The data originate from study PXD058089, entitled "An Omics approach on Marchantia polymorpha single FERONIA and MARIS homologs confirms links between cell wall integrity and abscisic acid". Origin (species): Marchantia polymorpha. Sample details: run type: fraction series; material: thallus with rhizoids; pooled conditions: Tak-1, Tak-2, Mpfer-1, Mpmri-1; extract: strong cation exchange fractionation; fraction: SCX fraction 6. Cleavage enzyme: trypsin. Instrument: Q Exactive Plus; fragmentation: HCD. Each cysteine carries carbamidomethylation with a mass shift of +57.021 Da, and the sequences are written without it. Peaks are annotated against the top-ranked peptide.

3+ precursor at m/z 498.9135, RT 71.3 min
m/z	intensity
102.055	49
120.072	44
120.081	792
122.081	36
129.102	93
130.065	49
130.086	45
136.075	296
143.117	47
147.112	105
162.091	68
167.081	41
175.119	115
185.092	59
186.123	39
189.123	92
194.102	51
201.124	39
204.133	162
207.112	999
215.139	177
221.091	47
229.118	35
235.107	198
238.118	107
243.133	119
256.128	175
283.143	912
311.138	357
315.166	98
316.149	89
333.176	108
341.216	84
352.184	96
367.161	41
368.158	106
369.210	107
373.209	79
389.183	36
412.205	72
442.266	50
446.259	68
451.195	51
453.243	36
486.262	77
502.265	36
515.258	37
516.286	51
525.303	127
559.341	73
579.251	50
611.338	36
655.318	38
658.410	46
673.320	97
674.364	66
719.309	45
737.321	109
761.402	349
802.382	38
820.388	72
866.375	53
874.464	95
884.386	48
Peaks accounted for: imm. F 120.081 | a2 215.139 | b2 243.133 | y1 175.119 | y6 737.321 | y6-CH4SO 673.320 | y7-CH4SO 820.388 | y7-H2O 866.375 | y3 451.195 | y4 579.251 | imm. E 102.055 | y7 884.386 | y6-H2O 719.309 | y4-CH4SO 515.258 | b6 611.338
Best hit: IEPSAIFGTQM[+15.9949]ER, probability 99%
Monoisotopic mass: 1493.7184 Da | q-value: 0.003 | From protein: Light-independent protochlorophyllide reductase subunit B (chlB, P26238) | Location: 373-385 | Organism: Marchantia polymorpha | Observed mass: 1493.719 Da | Residues the ladder does not order: I1-E2, P3-I6, G8-T9, M11-E12
Probable second peptide in the scan: SFSDLIEGK, 2+, precursor 498.26. Ions: y1 147.112 | y2 204.133 | b2 235.107 | y3 333.176 | y4 446.259 | y5 559.341 | y6 674.364 | y7 761.402